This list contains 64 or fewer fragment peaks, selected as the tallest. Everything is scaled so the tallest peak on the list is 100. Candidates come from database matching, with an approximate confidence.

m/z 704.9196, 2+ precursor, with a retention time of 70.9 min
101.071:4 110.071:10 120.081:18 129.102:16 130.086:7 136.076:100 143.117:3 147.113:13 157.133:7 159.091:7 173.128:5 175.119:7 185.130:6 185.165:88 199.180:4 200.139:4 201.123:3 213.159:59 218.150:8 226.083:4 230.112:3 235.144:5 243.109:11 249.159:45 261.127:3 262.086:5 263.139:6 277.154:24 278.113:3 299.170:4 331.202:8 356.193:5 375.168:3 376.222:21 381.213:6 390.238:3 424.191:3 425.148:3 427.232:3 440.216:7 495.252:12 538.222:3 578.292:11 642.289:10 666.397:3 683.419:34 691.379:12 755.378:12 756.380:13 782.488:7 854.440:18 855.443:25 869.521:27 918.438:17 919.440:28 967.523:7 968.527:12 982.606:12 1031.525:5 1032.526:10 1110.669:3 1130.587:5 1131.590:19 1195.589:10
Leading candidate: ALNQLSVPLGQLR
How sure: probable
Modifications: none; Intensity explained: 14%; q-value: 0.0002; Protein: Conserved oligomeric Golgi complex subunit 2 (COG2, Q14746); Species: Homo sapiens
Peak identities: y1+ 175.119, y6+ 683.419, y7+ 782.488, y8+ 869.521, y9+ 982.606, y10+ 1110.669, b2+ 185.130, b3+ 299.170, b4+ 427.232, y6-NH3+ 666.397, a2+ 157.133, imm Q 101.071

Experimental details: The analysed material came from Homo sapiens. Sample details: strain: VCaP; material: prostate cancer cell line. Digestion: trypsin. Fragmentation by HCD; spectra measured on Q Exactive Plus.